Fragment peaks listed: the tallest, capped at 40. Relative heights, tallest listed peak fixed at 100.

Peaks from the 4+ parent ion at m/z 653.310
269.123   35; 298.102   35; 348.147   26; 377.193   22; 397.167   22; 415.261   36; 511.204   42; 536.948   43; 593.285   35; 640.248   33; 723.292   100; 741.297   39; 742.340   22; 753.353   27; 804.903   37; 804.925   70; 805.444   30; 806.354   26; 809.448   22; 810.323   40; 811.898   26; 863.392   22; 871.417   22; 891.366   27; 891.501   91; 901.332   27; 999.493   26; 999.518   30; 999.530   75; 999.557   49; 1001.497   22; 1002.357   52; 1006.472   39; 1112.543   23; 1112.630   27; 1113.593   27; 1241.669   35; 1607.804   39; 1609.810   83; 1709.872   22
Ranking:
* HC(cam)VNETC(cam)TPGNVEIPNEGRLEGK	probable, 90%
PTMs: carbamidomethylation on C2 and carbamidomethylation on C7
Chemical formula: C106H172N34O39S2
Calculated mass: 2609.1962 Da
Matched intensity: 41%
Bond coverage: 9 of 22
Species: Fasciola hepatica
Neutral mass: 2609.211 Da
Stretches of unproven order: H1-C2, P9-V12, E13-I14, P15-K23
Assigned peaks:
269.123   35 "int(PGN)"; 298.102   35 "b_2"; 348.147   26 "?"; 377.193   22 "?"; 397.167   22 "b_3"; 415.261   36 "?"; 511.204   42 "b_4"; 536.948   43 "y_15 3+"; 593.285   35 "?"; 640.248   33 "b_5"; 723.292   100 "b_6-H2O"; 741.297   39 "b_6"; 742.340   22 "?"; 753.353   27 "?"; 804.903   37 "?"; 804.925   70 "y_15 2+"; 805.444   30 "?"; 806.354   26 "b_14 2+"; 809.448   22 "?"; 810.323   40 "?"; 811.898   26 "?"; 863.392   22 "?"; 871.417   22 "?"; 891.366   27 "?"; 891.501   91 "?"; 901.332   27 "b_7"; 999.493   26 "?"; 999.518   30 "y_9"; 999.530   75 "?"; 999.557   49 "?"; 1001.497   22 "?"; 1002.357   52 "b_8"; 1006.472   39 "?"; 1112.543   23 "?"; 1112.630   27 "?"; 1113.593   27 "?"; 1241.669   35 "y_11"; 1607.804   39 "?"; 1609.810   83 "?"; 1709.872   22 "y_16"

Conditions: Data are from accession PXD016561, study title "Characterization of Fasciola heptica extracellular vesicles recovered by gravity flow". The sample is from Fasciola hepatica. Experimental condition: material: extracellular vesicles from excretory-secretory products; time: adult stage, 5 h culture; extract: gravity flow dialysis isolation. Protease used: trypsin.